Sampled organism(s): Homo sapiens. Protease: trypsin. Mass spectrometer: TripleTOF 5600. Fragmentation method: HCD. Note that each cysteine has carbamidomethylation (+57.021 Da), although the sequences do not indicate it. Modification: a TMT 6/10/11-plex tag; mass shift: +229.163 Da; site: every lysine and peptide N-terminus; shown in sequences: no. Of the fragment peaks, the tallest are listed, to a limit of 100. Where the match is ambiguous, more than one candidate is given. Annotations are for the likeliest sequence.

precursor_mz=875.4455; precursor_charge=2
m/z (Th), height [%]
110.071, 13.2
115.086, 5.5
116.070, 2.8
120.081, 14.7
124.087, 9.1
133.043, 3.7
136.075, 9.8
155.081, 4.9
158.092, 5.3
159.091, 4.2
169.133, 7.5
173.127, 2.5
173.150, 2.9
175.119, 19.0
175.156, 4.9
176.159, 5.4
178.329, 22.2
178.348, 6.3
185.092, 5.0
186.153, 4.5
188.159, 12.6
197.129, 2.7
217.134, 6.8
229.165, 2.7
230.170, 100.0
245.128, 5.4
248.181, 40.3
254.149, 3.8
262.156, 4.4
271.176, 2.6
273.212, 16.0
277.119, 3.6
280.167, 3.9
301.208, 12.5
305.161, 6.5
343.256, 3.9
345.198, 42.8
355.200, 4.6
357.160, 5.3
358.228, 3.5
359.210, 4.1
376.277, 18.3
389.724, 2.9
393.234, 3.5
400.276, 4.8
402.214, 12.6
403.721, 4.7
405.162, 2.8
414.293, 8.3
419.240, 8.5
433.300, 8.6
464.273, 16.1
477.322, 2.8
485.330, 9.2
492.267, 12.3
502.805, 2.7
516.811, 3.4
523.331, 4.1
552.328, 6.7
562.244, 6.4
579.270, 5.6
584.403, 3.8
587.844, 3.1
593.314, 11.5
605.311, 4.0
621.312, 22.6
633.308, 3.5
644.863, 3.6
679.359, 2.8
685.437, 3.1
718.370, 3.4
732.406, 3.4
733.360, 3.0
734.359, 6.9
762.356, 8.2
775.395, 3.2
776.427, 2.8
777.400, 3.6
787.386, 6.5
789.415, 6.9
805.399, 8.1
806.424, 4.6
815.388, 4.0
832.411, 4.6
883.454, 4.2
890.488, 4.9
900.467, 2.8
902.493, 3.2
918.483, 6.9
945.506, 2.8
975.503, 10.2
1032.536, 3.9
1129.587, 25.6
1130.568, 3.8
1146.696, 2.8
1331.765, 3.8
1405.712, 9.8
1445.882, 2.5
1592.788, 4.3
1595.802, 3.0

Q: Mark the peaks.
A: {"y1 +R": 175.119, "y3 +PF": 419.240, "y4 +C": 579.270, "y6 +PV": 775.395, "y7 +G": 832.411, "y8 +L": 945.506, "y9 +S": 1032.536, "y10 +P": 1129.587, "y12 +FE": 1405.712, "b1 +D": 345.198, "b2 +F": 492.267, "b3 +E": 621.312, "b4 +P": 718.370, "b5 +S": 805.399, "b6 +L": 918.483, "b7 +G": 975.503, "y1-NH3": 158.092, "y2-NH3": 305.161, "y3-NH3": 402.214, "y4-NH3": 562.244, "y7-NH3": 815.388, "b5-H2O": 787.386, "b6-H2O": 900.467, "a2": 464.273, "a3": 593.314, "a5": 777.400, "a6": 890.488, "internal GPV": 254.149, "internal PSLG": 355.200, "internal PVC": 357.160, "internal CPF": 405.162, "F immonium": 120.081, "C(cam) immonium": 133.043, "intact tag": 230.170}

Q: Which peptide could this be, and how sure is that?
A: DFEPSLGPVCPFR
How sure: very strong
Other candidates: none close

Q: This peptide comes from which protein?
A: Decorin (DCN, P07585), residues 45 to 57.

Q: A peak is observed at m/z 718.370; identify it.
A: Peak at m/z 718.370, assigned b4: the first 4 residues (DFEP), charge 1+.

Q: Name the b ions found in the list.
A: b1, b2, b3, b4, b5, b6 and b7.

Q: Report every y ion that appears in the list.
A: y1, y3, y4, y6, y7, y8, y9, y10 and y12.